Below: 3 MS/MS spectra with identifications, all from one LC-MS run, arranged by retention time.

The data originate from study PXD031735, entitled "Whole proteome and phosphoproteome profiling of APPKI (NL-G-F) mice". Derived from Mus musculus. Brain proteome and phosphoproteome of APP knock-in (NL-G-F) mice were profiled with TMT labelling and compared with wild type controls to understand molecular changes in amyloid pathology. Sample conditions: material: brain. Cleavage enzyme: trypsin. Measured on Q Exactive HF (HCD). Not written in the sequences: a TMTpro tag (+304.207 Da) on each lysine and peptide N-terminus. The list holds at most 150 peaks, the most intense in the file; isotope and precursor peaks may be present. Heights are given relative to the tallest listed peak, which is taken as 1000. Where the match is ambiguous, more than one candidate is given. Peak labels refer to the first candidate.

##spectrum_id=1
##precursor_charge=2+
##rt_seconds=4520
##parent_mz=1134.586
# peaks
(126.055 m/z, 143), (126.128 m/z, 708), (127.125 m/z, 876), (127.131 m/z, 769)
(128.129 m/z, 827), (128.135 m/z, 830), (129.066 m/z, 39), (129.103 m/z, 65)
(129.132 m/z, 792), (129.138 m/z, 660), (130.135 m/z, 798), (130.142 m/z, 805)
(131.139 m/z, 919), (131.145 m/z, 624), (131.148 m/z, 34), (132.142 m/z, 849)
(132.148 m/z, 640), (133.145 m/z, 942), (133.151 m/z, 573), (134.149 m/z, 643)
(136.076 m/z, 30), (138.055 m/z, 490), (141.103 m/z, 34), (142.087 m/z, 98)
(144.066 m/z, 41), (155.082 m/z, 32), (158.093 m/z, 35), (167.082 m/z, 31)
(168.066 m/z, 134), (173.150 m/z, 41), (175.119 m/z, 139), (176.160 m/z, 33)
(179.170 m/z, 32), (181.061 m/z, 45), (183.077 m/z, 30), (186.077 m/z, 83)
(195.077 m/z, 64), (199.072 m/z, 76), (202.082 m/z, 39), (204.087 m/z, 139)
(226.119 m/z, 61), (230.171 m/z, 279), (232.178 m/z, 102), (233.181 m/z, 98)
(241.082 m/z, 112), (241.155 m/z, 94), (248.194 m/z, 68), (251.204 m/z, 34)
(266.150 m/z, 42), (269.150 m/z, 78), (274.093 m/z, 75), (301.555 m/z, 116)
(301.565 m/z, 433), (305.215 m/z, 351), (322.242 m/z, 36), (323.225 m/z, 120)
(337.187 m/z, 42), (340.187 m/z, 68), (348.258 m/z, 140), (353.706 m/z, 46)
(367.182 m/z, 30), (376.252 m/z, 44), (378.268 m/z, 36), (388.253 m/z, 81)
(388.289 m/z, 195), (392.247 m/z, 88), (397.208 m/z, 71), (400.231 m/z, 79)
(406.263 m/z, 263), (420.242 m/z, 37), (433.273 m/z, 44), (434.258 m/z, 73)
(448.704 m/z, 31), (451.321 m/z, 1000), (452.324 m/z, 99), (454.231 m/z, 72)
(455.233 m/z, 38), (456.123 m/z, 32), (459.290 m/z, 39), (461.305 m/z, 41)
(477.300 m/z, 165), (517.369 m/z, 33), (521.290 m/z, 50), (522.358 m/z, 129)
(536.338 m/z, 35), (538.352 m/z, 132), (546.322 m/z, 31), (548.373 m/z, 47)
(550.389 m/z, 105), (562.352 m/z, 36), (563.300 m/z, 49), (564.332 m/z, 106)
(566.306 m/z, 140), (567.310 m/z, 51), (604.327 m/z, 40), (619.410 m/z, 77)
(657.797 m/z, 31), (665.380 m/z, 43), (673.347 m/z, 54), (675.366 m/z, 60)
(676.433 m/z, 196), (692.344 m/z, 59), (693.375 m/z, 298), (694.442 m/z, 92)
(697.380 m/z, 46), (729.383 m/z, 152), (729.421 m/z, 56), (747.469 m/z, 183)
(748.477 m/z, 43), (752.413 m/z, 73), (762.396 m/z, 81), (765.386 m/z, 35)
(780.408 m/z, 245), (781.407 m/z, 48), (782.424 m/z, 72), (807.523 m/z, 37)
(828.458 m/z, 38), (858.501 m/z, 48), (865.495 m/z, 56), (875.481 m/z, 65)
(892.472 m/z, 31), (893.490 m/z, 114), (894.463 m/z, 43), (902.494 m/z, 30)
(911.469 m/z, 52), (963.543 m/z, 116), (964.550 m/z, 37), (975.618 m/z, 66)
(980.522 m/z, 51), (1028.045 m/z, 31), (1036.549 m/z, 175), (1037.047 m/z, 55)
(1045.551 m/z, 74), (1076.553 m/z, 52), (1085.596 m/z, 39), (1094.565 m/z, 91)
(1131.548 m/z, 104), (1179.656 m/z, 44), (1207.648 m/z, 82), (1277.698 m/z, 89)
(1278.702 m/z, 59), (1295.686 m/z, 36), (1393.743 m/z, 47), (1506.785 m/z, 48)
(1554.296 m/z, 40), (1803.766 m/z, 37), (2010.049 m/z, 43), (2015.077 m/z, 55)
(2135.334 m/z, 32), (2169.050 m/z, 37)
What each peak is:
ion	m/z
y1	451.321
tag reporter	133.145
tag reporter	131.139
tag reporter	127.125
tag reporter	132.142
tag reporter	128.135
tag reporter	128.129
tag reporter	130.142
tag reporter	130.135
tag reporter	129.132
tag reporter	127.131
tag reporter	126.128
tag reporter	129.138
tag reporter	134.149
tag reporter	132.148
tag reporter	131.145
tag reporter	133.151
tag ion	305.215
b4	693.375
b1	406.263
b5	780.408
y4-H3PO4	676.433
y5-H3PO4	747.469
b2	477.300
y7-H3PO4	963.543
b6	893.490
b3	564.332
y2	550.389
y1+i	452.324
b8	1094.565
y10-H3PO4	1277.698
b9	1207.648
b5-H2O	762.396
y3-H3PO4	619.410
a5	752.413
b6-H2O	875.481
b4-H2O	675.366
y10-H3PO4+i	1278.702
a6	865.495
b8-H2O	1076.553
b7	980.522
b5+i	781.407
a9	1179.656
y5-H3PO4+i	748.477
a4	665.380
precursor-H3PO4(2+)	1085.596
b2-H2O	459.290
y7-H3PO4+i	964.550
a1	378.268
a3	536.338
tag reporter	131.148
b3-H2O	546.322
Ranked matches:
- TASESISNLSEAGS(+79.97)VK (near certain, 98%)
Stretches of unproven order: S10-S14

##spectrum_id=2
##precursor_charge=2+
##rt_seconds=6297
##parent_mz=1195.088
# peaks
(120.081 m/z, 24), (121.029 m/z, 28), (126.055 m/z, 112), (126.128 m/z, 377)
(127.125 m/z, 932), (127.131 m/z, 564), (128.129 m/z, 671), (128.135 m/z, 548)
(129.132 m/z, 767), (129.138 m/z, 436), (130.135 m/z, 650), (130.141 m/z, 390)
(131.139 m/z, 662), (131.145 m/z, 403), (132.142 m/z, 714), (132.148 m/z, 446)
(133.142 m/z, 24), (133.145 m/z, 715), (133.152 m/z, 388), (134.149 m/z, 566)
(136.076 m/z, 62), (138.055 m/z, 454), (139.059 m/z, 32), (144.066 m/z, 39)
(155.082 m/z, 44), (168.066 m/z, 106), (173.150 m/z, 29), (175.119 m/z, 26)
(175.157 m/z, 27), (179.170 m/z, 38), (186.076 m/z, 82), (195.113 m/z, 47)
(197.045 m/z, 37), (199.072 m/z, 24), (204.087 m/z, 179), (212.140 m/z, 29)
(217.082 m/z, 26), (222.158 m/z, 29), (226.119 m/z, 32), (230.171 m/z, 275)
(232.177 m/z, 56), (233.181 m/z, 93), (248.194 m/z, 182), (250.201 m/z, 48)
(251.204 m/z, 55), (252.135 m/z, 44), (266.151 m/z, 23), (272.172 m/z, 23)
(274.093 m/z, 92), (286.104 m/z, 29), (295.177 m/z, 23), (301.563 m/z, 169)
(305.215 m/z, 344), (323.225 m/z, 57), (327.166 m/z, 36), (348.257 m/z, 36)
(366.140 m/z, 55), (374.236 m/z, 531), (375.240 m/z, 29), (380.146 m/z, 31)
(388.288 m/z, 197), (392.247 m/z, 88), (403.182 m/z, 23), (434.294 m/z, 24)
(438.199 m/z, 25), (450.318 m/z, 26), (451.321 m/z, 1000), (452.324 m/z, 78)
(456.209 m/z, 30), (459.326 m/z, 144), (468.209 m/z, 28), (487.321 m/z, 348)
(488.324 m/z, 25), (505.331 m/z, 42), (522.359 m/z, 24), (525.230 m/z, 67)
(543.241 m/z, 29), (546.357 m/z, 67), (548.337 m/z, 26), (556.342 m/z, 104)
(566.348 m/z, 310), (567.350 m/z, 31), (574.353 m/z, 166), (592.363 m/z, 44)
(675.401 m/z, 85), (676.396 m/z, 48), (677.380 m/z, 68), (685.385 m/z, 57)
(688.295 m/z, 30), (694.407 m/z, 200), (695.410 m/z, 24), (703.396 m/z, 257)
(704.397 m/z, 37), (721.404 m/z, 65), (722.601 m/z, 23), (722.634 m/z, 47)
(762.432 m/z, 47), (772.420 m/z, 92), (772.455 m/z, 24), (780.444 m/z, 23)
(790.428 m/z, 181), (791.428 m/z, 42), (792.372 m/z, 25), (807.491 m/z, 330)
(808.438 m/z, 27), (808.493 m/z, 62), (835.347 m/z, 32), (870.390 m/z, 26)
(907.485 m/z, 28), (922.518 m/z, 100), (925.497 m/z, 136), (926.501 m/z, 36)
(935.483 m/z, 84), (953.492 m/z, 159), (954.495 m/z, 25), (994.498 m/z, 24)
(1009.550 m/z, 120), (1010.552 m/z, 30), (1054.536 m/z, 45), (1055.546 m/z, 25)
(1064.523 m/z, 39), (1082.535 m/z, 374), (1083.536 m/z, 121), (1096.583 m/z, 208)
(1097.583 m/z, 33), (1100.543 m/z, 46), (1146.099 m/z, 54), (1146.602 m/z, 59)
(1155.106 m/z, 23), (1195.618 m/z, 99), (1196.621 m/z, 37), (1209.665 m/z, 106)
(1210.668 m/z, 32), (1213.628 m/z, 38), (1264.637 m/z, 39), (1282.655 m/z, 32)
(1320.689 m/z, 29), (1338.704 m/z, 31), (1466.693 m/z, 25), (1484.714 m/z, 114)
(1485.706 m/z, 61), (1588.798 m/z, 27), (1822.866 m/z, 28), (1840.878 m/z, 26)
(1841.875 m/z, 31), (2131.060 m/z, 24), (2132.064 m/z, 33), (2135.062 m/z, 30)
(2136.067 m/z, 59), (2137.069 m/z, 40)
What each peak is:
ion	m/z
y1	451.321
tag reporter	127.125
tag reporter	129.132
tag reporter	133.145
tag reporter	132.142
tag reporter	128.129
tag reporter	131.139
tag reporter	130.135
tag reporter	134.149
tag reporter	127.131
tag reporter	128.135
tag reporter	132.148
tag reporter	129.138
tag reporter	131.145
tag reporter	130.141
tag reporter	133.152
tag reporter	126.128
b7-H3PO4	1082.535
b2-H2O	487.321
tag ion	305.215
y4	807.491
y2	566.348
b4-H2O	703.396
y7	1096.583
y3	694.407
b5-H3PO4	790.428
b3-H2O	574.353
b6-H3PO4	953.492
b7-H3PO4+i	1083.536
y6	1009.550
b11-H3PO4	1484.714
y8	1209.665
y5	922.518
b1	392.247
y1+i	452.324
y3-NH3	677.380
b4	721.404
Imm-Y	136.076
y4+i	808.493
b11-H3PO4+i	1485.706
precursor-H3PO4(2+)+i	1146.602
precursor-H3PO4(2+)	1146.099
y3-H2O	676.396
b3	592.363
b5-H3PO4+i	791.428
b2	505.331
b4-H2O+i	704.397
y7+i	1097.583
b9-H3PO4	1282.655
y8+i	1210.668
y2+i	567.350
y9	1338.704
b14-H3PO4+i	1841.875
y6+i	1010.552
y9-H2O	1320.689
y2-H2O	548.337
b5-H2O	870.390
b14-H3PO4	1840.878
int SE	217.082
b6-H3PO4+i	954.495
b2-H2O+i	488.324
int SE-H2O	199.072
y1-NH3	434.294
y3+i	695.410
tag reporter	133.142
int LSSD	403.182
Ranked matches:
- SLSES(+79.97)YELSSDLQDK (very likely, 90%)
- SLS(+79.97)ESYELSSDLQDK (long shot, 5%)
Too few site-determining ions to place the modification firmly.
Stretches of unproven order: S5-Y6

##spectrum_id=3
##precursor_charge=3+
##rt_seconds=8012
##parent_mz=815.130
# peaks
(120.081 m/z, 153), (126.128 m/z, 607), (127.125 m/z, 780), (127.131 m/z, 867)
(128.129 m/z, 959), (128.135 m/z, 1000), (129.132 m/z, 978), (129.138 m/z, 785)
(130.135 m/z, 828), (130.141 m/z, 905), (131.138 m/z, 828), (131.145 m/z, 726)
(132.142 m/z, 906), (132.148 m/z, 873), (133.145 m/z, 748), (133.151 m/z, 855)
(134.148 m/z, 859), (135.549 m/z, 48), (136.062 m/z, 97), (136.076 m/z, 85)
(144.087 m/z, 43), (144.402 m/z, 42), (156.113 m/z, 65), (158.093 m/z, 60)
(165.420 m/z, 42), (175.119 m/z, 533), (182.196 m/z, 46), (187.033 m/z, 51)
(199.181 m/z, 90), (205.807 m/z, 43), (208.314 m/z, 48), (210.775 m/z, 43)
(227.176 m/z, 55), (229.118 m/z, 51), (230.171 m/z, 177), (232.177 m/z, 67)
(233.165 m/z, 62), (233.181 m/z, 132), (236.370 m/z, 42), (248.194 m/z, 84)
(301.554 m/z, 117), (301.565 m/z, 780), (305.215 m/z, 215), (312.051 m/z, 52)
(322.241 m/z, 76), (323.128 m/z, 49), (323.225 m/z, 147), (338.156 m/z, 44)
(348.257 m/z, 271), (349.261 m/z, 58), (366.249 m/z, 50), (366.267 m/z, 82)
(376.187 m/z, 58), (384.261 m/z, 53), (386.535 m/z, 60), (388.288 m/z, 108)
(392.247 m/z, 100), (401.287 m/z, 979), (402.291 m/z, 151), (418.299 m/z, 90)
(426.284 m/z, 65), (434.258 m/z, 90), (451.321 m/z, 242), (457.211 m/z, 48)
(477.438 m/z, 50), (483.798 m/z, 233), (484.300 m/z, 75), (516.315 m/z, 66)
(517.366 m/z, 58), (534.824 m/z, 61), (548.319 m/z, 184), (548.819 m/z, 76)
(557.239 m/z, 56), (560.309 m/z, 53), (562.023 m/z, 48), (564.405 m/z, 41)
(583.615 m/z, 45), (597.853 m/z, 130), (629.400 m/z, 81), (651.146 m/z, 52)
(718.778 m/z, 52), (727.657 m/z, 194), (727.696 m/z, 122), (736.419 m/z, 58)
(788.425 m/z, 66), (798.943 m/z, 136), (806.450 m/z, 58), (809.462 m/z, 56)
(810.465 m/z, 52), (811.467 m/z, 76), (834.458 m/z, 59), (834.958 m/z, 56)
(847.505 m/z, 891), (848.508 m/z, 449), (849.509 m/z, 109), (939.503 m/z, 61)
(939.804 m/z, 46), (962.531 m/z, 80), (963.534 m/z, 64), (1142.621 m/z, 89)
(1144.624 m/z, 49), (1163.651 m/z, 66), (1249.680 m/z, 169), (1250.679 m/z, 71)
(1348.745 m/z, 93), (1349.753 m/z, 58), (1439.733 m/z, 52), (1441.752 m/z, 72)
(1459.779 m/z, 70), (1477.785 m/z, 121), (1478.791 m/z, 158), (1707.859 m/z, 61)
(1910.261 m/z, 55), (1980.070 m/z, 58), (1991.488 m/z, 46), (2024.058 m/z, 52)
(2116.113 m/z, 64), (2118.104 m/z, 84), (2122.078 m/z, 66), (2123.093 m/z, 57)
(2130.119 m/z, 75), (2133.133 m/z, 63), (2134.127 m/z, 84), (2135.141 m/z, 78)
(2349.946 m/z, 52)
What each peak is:
ion	m/z
tag reporter	128.135
y3	401.287
tag reporter	129.132
tag reporter	128.129
tag reporter	132.142
tag reporter	130.141
y7	847.505
tag reporter	132.148
tag reporter	127.131
tag reporter	134.148
tag reporter	133.151
tag reporter	130.135
tag reporter	131.138
tag reporter	129.138
tag reporter	127.125
tag reporter	133.145
tag reporter	131.145
tag reporter	126.128
y1	175.119
y7+i	848.508
b3(2+)	483.798
tag ion	305.215
b4(2+)	548.319
y11	1249.680
y13+i	1478.791
Imm-F	120.081
y3+i	402.291
b9(2+)	798.943
b5(2+)	597.853
y13	1477.785
y7+2i	849.509
y12	1348.745
y5	629.400
y8	962.531
b4(2+)+i	548.819
b3(2+)+i	484.300
y11+i	1250.679
y13-H2O	1459.779
y4	516.315
b2(2+)	426.284
y8+i	963.534
y1-NH3	158.093
b10(2+)	834.458
int FLD	376.187
y12+i	1349.753
b10(2+)+i	834.958
y3-NH3	384.261
Ranked matches:
- KNDEVSSLDAFLDLIR (near certain, 99%)
Stretches of unproven order: K1-N2, S6-L8